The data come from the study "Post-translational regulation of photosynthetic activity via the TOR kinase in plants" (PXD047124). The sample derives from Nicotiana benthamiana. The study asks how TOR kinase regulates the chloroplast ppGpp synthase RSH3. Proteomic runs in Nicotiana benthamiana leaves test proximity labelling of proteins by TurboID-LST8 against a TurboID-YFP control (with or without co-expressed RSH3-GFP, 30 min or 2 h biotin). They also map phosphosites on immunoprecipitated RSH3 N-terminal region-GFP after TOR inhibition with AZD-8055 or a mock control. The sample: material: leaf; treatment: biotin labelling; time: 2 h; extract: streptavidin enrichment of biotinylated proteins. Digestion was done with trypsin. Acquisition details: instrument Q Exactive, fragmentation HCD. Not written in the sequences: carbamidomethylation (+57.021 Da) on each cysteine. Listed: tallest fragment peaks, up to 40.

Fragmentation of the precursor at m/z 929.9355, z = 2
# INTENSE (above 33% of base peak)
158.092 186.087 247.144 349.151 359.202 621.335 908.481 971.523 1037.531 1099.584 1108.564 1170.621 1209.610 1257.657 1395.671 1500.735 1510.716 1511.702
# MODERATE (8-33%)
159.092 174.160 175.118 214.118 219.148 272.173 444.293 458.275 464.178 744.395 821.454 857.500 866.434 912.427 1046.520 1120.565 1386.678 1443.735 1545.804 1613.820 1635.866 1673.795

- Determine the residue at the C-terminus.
  Arginine (R)

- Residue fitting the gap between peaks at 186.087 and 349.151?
  Observed difference: 163.064. Matching residue: tyrosine (Y). Residue mass: 163.063.

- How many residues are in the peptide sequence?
  A total of 16 residues.

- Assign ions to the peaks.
  175.118 -> y1, 272.173 -> y2, 359.202 -> y3, 458.275 -> y4, 621.335 -> y5, 821.454 -> y7, 908.481 -> y8, 1037.531 -> y9, 1108.564 -> y10, 1209.610 -> y11, 1395.671 -> y12, 1510.716 -> y13, 1673.795 -> y14, 186.087 -> b2, 349.151 -> b3, 464.178 -> b4, 158.092 -> a2, 159.092 -> Imm-W

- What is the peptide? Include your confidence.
  NAYDWTAESTVYVSPR (high)

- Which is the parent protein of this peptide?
  Phosphinothricin acetyltransferase (pat, W6KBN7), residues 81 to 96.

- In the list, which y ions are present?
  y1, y2, y3, y4, y5, y7, y8, y9, y10, y11, y12, y13 and y14.

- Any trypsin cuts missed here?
  There are none.